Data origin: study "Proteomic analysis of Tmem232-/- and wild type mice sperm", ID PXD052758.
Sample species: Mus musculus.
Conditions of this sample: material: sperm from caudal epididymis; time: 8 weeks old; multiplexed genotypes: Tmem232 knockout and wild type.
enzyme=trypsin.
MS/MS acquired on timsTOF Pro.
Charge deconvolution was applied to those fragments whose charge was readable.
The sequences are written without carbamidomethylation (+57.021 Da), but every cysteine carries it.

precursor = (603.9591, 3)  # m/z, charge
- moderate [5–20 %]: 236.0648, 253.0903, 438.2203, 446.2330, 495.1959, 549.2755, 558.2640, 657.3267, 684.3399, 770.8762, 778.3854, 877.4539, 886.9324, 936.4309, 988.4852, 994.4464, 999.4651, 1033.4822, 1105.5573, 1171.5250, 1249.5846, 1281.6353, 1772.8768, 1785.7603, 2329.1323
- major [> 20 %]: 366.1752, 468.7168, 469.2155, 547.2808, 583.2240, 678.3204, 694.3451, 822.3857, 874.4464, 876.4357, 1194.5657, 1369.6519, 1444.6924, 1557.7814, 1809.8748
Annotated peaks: y6 678.3204; y8 874.4464; y13 1444.6924; b7 822.3857; y14 1557.7814; y5 547.2808; b8 2+ 13C 469.2155; b3 366.1752; b8 2+ 468.7168; y4 446.2330; b8 936.4309; b10-NH3 2+ 558.2640; y9 988.4852; b9 1033.4822; y12 1281.6353; y14-NH3 2+ 770.8762; b2 253.0903
Suggested sequence: DHLYGVHNPVMTSPSR (confident, 99%)
Modifications: none
Calculated monoisotopic mass: 1808.8628 Da
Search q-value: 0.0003
From protein: Prominin-1 (Prom1, O54990)
Organism: Mus musculus
Measured neutral mass: 1808.855 Da